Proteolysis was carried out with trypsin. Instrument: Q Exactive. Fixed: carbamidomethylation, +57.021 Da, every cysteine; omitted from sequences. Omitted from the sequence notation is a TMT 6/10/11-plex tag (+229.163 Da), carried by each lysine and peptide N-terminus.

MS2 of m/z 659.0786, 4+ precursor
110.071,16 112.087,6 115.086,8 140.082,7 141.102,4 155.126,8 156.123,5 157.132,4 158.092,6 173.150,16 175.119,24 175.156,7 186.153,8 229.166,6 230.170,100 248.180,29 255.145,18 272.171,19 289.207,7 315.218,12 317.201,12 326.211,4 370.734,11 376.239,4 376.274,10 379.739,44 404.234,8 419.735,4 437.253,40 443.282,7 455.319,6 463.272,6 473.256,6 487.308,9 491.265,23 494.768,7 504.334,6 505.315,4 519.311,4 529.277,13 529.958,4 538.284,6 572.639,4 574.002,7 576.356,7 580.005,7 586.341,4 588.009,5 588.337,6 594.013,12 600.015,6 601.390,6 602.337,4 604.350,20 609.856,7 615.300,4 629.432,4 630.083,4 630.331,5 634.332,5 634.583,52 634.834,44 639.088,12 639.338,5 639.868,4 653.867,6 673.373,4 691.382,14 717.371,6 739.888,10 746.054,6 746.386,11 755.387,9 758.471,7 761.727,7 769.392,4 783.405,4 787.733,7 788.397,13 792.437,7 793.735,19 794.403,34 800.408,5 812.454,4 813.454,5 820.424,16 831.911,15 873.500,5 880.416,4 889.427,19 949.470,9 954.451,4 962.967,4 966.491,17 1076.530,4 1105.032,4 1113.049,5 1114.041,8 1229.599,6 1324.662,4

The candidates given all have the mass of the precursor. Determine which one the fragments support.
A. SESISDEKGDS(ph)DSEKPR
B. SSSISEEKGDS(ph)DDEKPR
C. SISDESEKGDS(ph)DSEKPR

B, that is, SSSISEEKGDS(ph)DDEKPR. Counting the matched b and y ions gives 7 for A, 18 for B and 7 for C.

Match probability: 99%
Peak labels:
cleaved tag 230.170
precursor-H3PO4⁴⁺ 634.583
y4²⁺ 379.739
precursor-H3PO4⁴⁺ iso1 634.834
y5²⁺ 437.253
y1 175.119
b3 491.265
b4 604.350
b13-H3PO4²⁺ 889.427
y2 272.171
y2-NH3 255.145
y13-H3PO4²⁺ 966.491
b6 820.424
b12-H3PO4²⁺ 831.911
b5 691.382
y7-H3PO4²⁺ 529.277
y3²⁺ 315.218
b1 317.201
y4-H2O²⁺ 370.734
b10²⁺ 739.888
b7 949.470
EK internal 487.308
b2 404.234
y6²⁺ 494.768
y4 758.471
a1 289.207
a4 576.356
immonium R-NH3 112.087
y1-NH3 158.092
y9-H3PO4 1229.599
KP internal 455.319
b8²⁺ 653.867
a3 463.272
b3-H2O 473.256
y5 873.500
b5-H2O 673.373
b4-H2O 586.341
y9-H3PO4²⁺ 615.300
y3 629.432
DEK internal 602.337
a2 376.239